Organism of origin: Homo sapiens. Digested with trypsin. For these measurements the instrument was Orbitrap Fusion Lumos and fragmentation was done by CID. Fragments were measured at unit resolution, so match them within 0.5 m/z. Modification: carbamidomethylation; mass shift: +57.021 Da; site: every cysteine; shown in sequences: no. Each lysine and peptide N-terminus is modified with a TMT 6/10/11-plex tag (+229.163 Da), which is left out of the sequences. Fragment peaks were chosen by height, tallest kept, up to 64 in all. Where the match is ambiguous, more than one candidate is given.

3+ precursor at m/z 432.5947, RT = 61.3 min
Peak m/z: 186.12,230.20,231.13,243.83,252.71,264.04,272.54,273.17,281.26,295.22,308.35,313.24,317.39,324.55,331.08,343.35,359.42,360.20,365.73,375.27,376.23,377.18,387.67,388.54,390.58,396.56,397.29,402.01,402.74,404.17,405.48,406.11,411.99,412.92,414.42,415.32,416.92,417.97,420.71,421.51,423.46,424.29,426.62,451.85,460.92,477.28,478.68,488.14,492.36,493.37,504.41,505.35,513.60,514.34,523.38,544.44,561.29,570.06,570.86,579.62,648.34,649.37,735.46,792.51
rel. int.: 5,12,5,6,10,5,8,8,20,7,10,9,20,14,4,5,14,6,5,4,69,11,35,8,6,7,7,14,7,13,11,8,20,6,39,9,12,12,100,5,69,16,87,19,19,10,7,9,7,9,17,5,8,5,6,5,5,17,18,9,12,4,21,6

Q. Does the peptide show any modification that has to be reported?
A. None.

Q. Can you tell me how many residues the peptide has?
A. The peptide is 8 residues long.

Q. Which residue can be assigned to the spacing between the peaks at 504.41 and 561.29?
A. Delta = 56.88; match: glycine (G) (residue mass 57.02).

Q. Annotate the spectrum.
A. y1 +K = 376.23 | y2 +Q = 504.41 | y2^2 = 252.71 | y3 +G = 561.29 | y3^2 = 281.26 | y5^2 +TS = 375.27 | y6^2 +G = 404.17 | y7^2 +F = 477.28 | b1 +L = 343.35 | b5 = 735.46 | b6 +G = 792.51 | b7^2 +Q = 460.92 | b6-H2O^2 = 387.67 | b7-H2O^2 = 451.85 | y4^2 or b4^2 = 324.55 | y4 or b4 = 648.34 | parent-H2O^3 = 426.62 | y1 isotope = 377.18 | y2 isotope = 505.35

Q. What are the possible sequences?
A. LFGTSGQK
Reliability: almost certain
Other contenders: -

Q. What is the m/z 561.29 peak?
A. The signal at m/z 561.29 corresponds to y3, namely the last 3 residues (GQK), charge 1+.

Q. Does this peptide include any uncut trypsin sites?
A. Zero missed sites.

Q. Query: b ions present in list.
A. b1, b5, b6 and b7.